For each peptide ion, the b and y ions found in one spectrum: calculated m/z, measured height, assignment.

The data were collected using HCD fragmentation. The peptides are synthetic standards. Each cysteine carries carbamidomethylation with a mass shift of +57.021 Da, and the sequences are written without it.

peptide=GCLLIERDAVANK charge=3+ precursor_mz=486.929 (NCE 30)
147.1128 16 y1+
218.0594 58 b2+
261.1557 15 y2+
331.1435 15 b3+
332.1928 14 y3+
387.2169 4 y7++
431.2613 3 y4+
444.2275 2 b4+
451.7382 12 y8++
502.2984 5 y5+
508.2802 48 y9++
557.3116 1 b5+
564.8222 88 y10++
617.3253 2 y6+
621.3643 100 y11++
773.4265 2 y7+
902.4690 5 y8+
1015.5531 5 y9+

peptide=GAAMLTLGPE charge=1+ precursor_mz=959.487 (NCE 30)
200.1030 38 b3+
245.1132 96 y2+
302.1347 100 y3+
331.1435 43 b4+
415.2187 31 y4+
444.2275 38 b5+
516.2664 29 y5+
545.2752 60 b6+
629.3505 9 y6+
658.3593 13 b7+
715.3807 18 b8+

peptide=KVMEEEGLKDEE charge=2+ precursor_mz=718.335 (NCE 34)
148.0604 32 y1+
228.1707 37 b2+
277.1030 5 y2+
359.2112 21 b3+
392.1300 11 y3+
488.2537 11 b4+
520.2249 100 y4+
580.2868 32 b10++
617.2963 11 b5+
633.3090 16 y5+
644.8081 16 b11++
690.3304 37 y6+
746.3389 11 b6+
803.3604 16 b7+
819.3730 16 y7+
916.4445 37 b8+
948.4156 16 y8+
1044.5394 11 b9+
1077.4583 11 y9+
1208.4988 32 y10+
1307.5671 5 y11+

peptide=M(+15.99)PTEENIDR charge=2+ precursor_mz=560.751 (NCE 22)
175.1190 36 y1+
245.0954 94 b2+
290.1459 62 y2+
346.1431 12 b3+
403.2299 25 y3+
438.7065 22 y7++
475.1857 20 b4+
487.2329 35 y8++
517.2729 49 y4+
604.2283 10 b5+
646.3155 56 y5+
718.2712 6 b6+
775.3581 51 y6+
831.3553 6 b7+
876.4058 100 y7+
946.3823 21 b8+
973.4585 43 y8+

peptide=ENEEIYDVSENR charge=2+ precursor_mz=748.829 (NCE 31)
175.1190 5 y1+
244.0928 15 b2+
289.1619 10 y2+
373.1354 14 b3+
418.2045 5 y3+
502.1780 9 b4+
505.2365 27 y4+
604.3049 33 y5+
719.3318 38 y6+
882.3952 100 y7+
995.4792 40 y8+
1124.5219 23 y9+
1253.5645 14 y10+

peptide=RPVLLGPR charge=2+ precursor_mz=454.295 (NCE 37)
175.1190 25 y1+
254.1611 2 b2+
272.1717 6 y2+
318.7132 1 b6++
329.1932 13 y3+
353.2296 6 b3+
367.2396 2 b7++
376.2449 9 y7++
442.2773 16 y4+
466.3136 20 b4+
555.3613 31 y5+
579.3977 18 b5+
636.4191 38 b6+
654.4297 26 y6+
733.4719 8 b7+
751.4825 100 y7+

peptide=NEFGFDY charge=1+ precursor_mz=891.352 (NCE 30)
182.0812 8 y1+
244.0928 100 b2+
297.1081 31 y2+
391.1612 64 b3+
444.1765 7 y3+
448.1827 24 b4+
595.2511 4 b5+
648.2664 6 y5+

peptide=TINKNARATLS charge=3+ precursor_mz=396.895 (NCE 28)
106.0499 100 y1+
215.1390 39 b2+
219.1339 4 y2+
329.1819 7 b3+
399.7327 5 b7++
430.7511 5 y8++
435.2512 26 b8++
485.7751 84 b9++
487.7725 18 y9++
542.3171 20 b10++
544.3146 5 y10++
618.3569 3 y6+
642.3569 7 b6+
732.3999 10 y7+
798.4581 2 b7+
869.4952 36 b8+
970.5428 8 b9+

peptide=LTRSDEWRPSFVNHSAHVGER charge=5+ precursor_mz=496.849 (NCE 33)
175.1190 39 y1+
186.1237 2 b3++
215.1390 8 b2+
230.6293 11 y4++
298.1510 9 y8+++
299.1588 16 y5++
304.1616 4 y2+
361.1830 100 y3+
369.1881 4 y10+++
378.1934 20 y7++
446.7228 22 y8++
447.2216 9 y12+++
460.2514 50 y4+
492.2528 4 b12+++
503.7443 16 y9++
522.7647 14 b8++
553.2785 4 y10++
573.2991 23 b5+
575.9534 8 b14+++
593.6326 4 y15+++
597.3104 19 y5+
604.9641 5 b15+++
614.8071 37 b10++
668.3475 25 y6+
670.3287 3 y12++
674.3294 75 b17+++
688.3413 59 b11++
702.3417 22 b6+
718.8551 3 y13++
737.8755 15 b12++
755.3795 32 y7+
794.8970 38 b13++
863.4265 6 b14++
906.9424 5 b15++
942.4610 9 b16++

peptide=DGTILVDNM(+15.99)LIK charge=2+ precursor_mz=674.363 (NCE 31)
147.1128 13 y1+
173.0557 5 b2+
260.1969 7 y2+
274.1034 69 b3+
373.2809 5 y3+
387.1874 24 b4+
481.2730 2 y8++
500.2715 16 b5+
520.3163 3 y4+
599.3399 2 b6+
634.3593 20 y5+
749.3862 51 y6+
848.4546 91 y7+
961.5387 100 y8+
975.4452 1 b9+
1074.6228 14 y9+
1175.6704 1 y10+

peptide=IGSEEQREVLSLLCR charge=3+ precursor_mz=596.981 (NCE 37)
171.1128 8 b2+
175.1190 8 y1+
258.1448 2 b3+
335.1496 3 y2+
448.2337 7 y3+
465.2198 2 b8++
561.3177 5 y4+
573.3266 2 y9++
637.3559 13 y10++
648.3497 19 y5+
701.8772 11 y11++
761.4338 13 y6+
766.3985 6 y12++
809.9145 30 y13++
838.4252 100 y14++
860.5023 4 y7+
929.4323 2 b8+
989.5448 4 y8+
1028.5007 3 b9+
1228.6168 2 b11+
1341.7009 1 b12+

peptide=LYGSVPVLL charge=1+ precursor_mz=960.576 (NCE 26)
245.1860 9 y2+
277.1547 2 b2+
334.1761 2 b3+
421.2082 4 b4+
441.3072 100 y4+
520.2766 9 b5+
540.3755 4 y5+
617.3293 2 b6+
716.3978 5 b7+
829.4818 4 b8+

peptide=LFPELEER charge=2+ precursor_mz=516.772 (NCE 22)
261.1598 16 b2+
386.6954 100 y6++
460.2296 3 y7++
546.2882 2 y4+
675.3308 1 y5+
772.3835 41 y6+